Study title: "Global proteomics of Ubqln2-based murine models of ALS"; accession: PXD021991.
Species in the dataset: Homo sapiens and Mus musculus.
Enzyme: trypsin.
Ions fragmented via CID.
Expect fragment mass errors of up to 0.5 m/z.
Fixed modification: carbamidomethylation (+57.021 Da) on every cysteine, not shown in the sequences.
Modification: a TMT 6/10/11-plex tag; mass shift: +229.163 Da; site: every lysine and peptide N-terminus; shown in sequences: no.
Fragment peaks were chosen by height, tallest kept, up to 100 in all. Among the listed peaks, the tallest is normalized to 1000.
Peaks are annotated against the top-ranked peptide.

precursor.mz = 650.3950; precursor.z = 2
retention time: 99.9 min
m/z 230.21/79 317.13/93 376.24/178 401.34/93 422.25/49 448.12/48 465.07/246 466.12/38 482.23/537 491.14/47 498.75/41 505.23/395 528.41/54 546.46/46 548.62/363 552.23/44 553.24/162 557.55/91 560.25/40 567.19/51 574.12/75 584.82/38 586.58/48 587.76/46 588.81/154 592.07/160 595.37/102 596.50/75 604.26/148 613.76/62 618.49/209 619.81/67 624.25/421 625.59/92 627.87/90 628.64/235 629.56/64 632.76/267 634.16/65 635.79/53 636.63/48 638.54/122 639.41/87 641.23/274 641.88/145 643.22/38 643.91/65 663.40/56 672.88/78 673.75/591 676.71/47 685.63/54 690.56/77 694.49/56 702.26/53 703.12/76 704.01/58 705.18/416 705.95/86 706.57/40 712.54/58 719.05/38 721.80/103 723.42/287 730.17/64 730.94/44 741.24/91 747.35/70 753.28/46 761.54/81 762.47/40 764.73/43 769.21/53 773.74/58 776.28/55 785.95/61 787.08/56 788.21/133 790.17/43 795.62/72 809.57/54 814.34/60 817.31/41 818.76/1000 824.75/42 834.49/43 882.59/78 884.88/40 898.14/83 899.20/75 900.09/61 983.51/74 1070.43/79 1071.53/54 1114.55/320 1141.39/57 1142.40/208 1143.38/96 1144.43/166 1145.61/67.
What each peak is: 482.23 y4, 595.37 y5, 882.59 y8, 983.51 y9, 317.13 b1, 505.23 b3, 592.07 b4, 705.18 b5, 641.23 precursor-H2O^2
Candidate sequences:
1) STSSLIPPIR: 0.95
Formula: C55[13C]4H103N14[15N]O17
Calculated monoisotopic mass: 1298.7761 Da
Precursor mass error: -0.5 ppm
Bond coverage: 6 of 9
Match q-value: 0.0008
Neutral mass: 1298.775 Da